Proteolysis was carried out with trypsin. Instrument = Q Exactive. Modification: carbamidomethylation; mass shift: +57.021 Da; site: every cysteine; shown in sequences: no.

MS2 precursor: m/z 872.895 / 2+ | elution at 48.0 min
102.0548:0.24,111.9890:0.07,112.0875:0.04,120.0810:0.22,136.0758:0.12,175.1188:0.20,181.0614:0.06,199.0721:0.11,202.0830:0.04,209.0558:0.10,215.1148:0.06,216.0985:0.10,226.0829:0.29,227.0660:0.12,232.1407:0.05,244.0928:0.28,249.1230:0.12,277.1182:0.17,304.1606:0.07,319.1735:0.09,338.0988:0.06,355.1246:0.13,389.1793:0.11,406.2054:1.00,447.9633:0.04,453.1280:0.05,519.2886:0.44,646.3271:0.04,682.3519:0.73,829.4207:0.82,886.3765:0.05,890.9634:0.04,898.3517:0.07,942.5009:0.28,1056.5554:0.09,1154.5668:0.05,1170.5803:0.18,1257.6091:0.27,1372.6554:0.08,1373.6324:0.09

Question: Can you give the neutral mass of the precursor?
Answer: M = (m/z − 1.00728) × 2 = 1743.775 Da.

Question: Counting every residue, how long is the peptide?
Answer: 15 residues long.

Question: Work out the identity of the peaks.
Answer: 175.12 -> y1, 232.14 -> y2, 319.17 -> y3, 406.21 -> y4, 519.29 -> y5, 682.35 -> y6, 829.42 -> y7, 942.50 -> y8, 1056.56 -> y9, 1170.58 -> y10, 1257.61 -> y11, 1372.66 -> y12, 244.09 -> b2, 215.11 -> y2-NH3, 389.18 -> y4-NH3, 226.08 -> b2-H2O, 227.07 -> b2-NH3, 355.12 -> b3-H2O, 898.35 -> b8-H2O, 102.05 -> a1, 216.10 -> a2, 202.08 -> internal SN, 112.09 -> immonium R-NH3, 120.08 -> immonium F, 136.08 -> immonium Y

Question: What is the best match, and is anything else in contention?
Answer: ENEDSNNLFYISSGR (high)

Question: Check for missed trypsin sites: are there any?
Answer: No site was missed.